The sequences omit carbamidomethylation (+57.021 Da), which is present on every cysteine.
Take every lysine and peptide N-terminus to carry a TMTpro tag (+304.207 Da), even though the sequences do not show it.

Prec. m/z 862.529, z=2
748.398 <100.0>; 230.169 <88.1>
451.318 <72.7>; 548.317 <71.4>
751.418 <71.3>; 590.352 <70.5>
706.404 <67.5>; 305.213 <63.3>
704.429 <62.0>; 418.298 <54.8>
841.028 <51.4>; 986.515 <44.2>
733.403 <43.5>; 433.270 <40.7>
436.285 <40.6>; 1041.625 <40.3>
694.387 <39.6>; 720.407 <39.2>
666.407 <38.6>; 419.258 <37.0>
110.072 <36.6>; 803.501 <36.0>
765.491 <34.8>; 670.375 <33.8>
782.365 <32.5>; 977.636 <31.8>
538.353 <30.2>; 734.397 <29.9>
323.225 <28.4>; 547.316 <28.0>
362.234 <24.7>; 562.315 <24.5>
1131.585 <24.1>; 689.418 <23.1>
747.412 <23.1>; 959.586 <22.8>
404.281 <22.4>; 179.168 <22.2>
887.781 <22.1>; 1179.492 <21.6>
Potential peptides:
#1 IGDR(+0.98)VLVGGTK (prob. 50%)
#2 LGDR(+0.98)VLVGGTK (prob. 20%)
Leucine and isoleucine cannot be told apart here.
Annotated peaks for the first candidate:
* 305.21 = cleaved tag
* 418.30 = b1
* 451.32 = y1
* 590.35 = b3
* 666.41 = y4
* 765.49 = y5
* 959.59 = b6
* 977.64 = y7
* 1041.63 = b7-NH3

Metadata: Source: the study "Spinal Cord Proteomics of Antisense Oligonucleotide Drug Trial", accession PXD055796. Biological source: Homo sapiens. Sample details: run type: fraction series; material: spinal cord tissue; extract: high-pH reversed-phase peptide fraction; fraction: 05. Protease for the digest: trypsin. MS instrument: Orbitrap Astral | fragmentation: HCD.